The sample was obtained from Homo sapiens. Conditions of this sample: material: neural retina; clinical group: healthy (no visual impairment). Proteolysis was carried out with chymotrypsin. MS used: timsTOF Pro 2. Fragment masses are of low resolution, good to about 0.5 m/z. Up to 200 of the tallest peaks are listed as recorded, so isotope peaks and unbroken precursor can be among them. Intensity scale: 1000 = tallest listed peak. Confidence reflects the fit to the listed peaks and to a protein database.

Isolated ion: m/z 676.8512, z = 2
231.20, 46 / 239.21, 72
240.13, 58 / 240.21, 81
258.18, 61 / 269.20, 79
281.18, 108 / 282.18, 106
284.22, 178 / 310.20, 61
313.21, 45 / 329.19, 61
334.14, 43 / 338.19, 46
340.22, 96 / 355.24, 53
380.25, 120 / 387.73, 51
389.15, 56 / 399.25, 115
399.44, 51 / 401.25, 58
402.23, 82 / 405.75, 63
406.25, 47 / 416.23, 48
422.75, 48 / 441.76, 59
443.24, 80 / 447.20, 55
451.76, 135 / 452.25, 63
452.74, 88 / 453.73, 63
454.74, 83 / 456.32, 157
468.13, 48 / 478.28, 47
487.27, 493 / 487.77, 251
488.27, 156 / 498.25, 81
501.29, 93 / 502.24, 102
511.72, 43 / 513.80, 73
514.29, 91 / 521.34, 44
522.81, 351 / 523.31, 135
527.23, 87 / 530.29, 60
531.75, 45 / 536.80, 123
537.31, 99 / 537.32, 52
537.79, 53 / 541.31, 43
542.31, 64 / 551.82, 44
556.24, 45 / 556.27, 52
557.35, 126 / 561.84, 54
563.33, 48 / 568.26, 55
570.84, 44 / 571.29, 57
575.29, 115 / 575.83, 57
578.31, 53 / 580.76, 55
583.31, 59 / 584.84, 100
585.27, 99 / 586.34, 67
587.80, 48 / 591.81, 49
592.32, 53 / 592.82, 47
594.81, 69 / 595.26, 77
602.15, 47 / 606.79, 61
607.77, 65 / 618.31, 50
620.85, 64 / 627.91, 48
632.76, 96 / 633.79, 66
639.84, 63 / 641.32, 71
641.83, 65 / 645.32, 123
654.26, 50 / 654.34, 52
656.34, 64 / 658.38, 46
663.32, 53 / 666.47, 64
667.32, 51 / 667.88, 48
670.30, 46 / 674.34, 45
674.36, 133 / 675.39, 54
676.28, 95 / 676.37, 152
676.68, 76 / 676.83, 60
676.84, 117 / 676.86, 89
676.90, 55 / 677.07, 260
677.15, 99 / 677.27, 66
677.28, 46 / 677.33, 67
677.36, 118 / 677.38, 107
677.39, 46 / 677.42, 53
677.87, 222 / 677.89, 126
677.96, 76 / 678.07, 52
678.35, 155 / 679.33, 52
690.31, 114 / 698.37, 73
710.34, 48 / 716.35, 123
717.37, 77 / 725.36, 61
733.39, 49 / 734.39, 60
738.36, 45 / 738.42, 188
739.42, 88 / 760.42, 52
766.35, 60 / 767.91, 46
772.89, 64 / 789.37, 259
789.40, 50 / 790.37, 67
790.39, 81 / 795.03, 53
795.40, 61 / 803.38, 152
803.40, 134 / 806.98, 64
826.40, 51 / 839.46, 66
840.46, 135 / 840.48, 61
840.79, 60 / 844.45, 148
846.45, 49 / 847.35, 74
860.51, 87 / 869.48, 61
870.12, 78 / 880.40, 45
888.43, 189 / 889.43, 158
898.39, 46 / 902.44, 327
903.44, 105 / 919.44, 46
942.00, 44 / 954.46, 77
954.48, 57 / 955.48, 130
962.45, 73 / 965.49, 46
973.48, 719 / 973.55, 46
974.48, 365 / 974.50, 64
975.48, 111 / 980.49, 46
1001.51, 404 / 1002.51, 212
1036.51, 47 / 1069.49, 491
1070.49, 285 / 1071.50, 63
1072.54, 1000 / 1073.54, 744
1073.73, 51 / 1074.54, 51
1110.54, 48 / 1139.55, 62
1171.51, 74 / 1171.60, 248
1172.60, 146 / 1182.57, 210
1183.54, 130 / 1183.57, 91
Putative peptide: AVIDDTTKEVVY (99%)
Mods: none | Calculated mass: 1351.6871 Da | Protein: Dihydrolipoyllysine-residue succinyltransferase component of 2-oxoglutarate dehydrogenase complex, mitochondrial (DLST, P36957) | Neutral mass: 1351.688 Da | Residues the ladder does not order: A1-V2
Peaks accounted for: 281.18 = y2, 284.22 = b3, 380.25 = y3, 399.25 = b4, 487.27 = b9++, 514.29 = b5, 698.37 = b7-H2O, 716.35 = b7, 738.42 = y6, 739.42 = y6 iso1, 826.40 = b8-H2O, 839.46 = y7, 844.45 = b8, 954.46 = y8, 955.48 = b9-H2O, 973.48 = b9, 1069.49 = y9, 1070.49 = y9 iso1, 1072.54 = b10, 1073.54 = b10 iso1, 1171.60 = b11, 1172.60 = b11 iso1, 1182.57 = y10, 1183.54 = y10 iso1